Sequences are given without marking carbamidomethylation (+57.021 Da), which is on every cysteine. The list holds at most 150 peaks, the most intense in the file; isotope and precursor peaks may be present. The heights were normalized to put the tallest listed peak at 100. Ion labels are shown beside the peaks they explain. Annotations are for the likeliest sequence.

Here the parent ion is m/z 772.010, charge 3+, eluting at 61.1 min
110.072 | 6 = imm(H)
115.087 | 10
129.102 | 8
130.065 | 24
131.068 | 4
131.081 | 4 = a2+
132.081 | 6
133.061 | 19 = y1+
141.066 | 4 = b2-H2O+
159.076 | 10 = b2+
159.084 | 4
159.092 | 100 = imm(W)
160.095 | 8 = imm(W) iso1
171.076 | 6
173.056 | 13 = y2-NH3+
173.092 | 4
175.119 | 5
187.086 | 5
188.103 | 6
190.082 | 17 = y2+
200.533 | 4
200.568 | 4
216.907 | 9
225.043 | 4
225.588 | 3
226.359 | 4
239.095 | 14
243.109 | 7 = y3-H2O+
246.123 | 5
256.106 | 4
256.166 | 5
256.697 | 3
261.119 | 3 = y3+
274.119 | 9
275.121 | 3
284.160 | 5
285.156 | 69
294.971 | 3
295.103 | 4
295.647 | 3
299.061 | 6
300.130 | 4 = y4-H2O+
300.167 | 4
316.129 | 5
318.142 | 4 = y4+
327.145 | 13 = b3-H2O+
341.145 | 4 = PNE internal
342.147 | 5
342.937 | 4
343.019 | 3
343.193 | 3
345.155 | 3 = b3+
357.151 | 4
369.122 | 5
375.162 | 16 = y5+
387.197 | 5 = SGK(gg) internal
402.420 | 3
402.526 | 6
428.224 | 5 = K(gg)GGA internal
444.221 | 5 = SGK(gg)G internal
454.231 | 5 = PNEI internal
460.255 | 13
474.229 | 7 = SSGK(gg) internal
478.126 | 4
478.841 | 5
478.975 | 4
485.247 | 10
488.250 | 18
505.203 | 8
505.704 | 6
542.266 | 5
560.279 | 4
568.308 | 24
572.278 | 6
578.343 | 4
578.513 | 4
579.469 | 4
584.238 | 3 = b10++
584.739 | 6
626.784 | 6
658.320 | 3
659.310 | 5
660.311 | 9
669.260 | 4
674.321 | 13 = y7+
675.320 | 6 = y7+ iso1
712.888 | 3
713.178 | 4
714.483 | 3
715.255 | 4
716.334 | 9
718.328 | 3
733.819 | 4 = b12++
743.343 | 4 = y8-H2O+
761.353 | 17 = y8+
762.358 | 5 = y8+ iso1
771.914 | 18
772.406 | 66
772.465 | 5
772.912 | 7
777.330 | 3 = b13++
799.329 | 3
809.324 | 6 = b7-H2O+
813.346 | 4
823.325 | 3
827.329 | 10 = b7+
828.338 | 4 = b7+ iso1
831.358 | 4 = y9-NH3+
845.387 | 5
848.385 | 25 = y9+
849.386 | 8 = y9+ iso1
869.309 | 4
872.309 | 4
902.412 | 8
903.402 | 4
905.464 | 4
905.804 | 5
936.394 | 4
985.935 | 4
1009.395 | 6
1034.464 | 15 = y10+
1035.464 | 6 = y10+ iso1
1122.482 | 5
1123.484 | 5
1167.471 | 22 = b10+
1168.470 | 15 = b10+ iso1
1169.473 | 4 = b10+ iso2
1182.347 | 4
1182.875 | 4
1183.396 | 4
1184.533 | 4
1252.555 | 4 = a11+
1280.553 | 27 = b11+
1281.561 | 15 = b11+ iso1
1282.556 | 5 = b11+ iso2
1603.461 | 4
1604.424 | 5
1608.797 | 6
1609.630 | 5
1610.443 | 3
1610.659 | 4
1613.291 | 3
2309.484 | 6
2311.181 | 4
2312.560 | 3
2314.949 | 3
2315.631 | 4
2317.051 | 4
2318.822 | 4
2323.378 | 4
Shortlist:
  ASWEESHPNEIWSSGK(gg)GGAGN (prob. 99%)
Modified residues: a diglycine remnant of ubiquitin on K16; Calculated monoisotopic mass: 2313.0047 Da; Intensity explained: 41%; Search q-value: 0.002; Protein match: Uncharacterized protein (A0A0F7SU67); Taxon: Phaffia rhodozyma; Residues the ladder does not order: A1-S2, E4-H7, P8-E10, G15-K16

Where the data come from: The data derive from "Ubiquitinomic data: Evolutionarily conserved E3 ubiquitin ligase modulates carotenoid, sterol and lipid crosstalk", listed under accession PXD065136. The analysed material came from Phaffia rhodozyma. Proteins were extracted from 12 h cultures in urea buffer, alkylated with iodoacetamide, digested with trypsin and desalted on C18. K-ε-GG peptides were enriched by antibody. Analysis used nanoLC C18 on a Q Exactive HF-X in positive mode, DDA top20 with HCD. Sample conditions: strain: CBS 6938; genotype: wild type; material: cells; time: 12 h culture; extract: K-ε-GG ubiquitin remnant peptide enrichment. Digestion enzyme: trypsin. Fragmentation was carried out by HCD, with Q Exactive HF-X as the instrument.